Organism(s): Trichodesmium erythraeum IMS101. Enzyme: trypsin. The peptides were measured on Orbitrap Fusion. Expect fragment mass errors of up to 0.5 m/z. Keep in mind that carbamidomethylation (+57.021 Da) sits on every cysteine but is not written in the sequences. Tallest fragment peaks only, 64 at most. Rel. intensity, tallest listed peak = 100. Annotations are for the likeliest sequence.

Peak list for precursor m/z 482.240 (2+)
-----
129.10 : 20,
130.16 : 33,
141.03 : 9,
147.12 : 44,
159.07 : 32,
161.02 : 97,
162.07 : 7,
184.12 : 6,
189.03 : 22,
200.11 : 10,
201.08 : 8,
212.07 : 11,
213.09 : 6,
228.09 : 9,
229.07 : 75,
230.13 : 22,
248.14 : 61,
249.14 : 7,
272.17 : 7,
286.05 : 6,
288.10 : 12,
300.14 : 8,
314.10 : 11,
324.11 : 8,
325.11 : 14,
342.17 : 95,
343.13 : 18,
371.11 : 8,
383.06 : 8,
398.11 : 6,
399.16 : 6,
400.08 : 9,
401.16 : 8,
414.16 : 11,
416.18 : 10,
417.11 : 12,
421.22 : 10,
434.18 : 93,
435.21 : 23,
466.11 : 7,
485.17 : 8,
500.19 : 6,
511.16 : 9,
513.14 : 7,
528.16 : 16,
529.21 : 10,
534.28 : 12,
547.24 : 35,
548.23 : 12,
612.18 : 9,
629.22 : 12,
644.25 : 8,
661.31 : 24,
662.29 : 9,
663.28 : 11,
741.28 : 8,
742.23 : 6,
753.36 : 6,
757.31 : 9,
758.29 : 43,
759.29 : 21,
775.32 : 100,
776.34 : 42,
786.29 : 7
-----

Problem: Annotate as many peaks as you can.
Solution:
147.12 y1
248.14 y2
434.18 y3
547.24 y4
661.31 y5
775.32 y6
189.03 b2
417.11 b4
129.10 y1-H2O
416.18 y3-H2O
644.25 y5-NH3
757.31 y6-H2O
286.05 b3-NH3
399.16 b4-H2O
400.08 b4-NH3
513.14 b5-NH3
161.02 a2
159.07 imm W
435.21 y3 isotope
548.23 y4 isotope
662.29 y5 isotope
776.34 y6 isotope

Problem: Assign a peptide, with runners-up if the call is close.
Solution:
1. GMNNLWTK | 0.99